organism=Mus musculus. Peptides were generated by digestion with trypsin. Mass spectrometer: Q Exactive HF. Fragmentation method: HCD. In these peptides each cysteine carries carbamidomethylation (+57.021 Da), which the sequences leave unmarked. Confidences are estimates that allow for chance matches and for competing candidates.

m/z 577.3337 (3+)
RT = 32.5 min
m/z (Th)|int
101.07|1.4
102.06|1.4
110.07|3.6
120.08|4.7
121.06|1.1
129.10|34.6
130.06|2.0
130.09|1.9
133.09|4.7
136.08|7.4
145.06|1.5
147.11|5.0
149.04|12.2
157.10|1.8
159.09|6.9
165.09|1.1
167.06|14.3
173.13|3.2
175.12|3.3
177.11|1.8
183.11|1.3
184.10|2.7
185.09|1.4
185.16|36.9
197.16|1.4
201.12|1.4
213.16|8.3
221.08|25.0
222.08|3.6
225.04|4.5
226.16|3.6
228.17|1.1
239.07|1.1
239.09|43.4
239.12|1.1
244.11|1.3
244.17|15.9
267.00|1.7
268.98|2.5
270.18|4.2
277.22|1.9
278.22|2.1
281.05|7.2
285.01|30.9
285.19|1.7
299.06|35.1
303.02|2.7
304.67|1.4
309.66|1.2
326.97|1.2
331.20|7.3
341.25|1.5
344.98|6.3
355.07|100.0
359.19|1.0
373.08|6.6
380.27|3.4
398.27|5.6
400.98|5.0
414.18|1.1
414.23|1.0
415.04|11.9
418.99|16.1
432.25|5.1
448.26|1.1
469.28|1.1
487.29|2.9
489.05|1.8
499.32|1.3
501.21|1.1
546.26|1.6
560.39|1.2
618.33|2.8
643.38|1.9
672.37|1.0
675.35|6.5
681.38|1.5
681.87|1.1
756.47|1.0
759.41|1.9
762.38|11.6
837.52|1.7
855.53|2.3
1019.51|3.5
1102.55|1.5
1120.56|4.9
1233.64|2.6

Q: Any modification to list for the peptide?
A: No, none to report.

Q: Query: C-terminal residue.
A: Lysine, K.

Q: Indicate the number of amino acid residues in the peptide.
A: The peptide has 17 residues.

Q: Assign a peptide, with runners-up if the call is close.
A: {"VIGVKLTGSLSGWTSPK": "secure"}

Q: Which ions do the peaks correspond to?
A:
y1-H2O	129.10
y1-NH3	130.09
y1	147.11
y3-H2O(2+)	157.10
imm. W	159.09
a2	185.16
b2	213.16
y2-H2O	226.16
y2	244.17
b3	270.18
int GVK	285.19
y5(2+)	309.66
y3	331.20
int VKL	341.25
int LTGS	359.19
int IGVK	398.27
y4-H2O	414.23
y4	432.25
y5	618.33
y13-H2O(2+)	672.37
y6	675.35
y13(2+)	681.38
y15(2+)	759.41
y7	762.38
b9-H2O	837.52
b9	855.53
y10	1019.51
y11-H2O	1102.55
y11	1120.56
y12	1233.64

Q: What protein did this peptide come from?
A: Aconitate hydratase, mitochondrial (Aco2, Q99KI0), residues 229 to 245.

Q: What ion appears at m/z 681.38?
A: The signal at m/z 681.38 corresponds to y13(2+), namely the last 13 residues (KLTGSLSGWTSPK), charge 2+.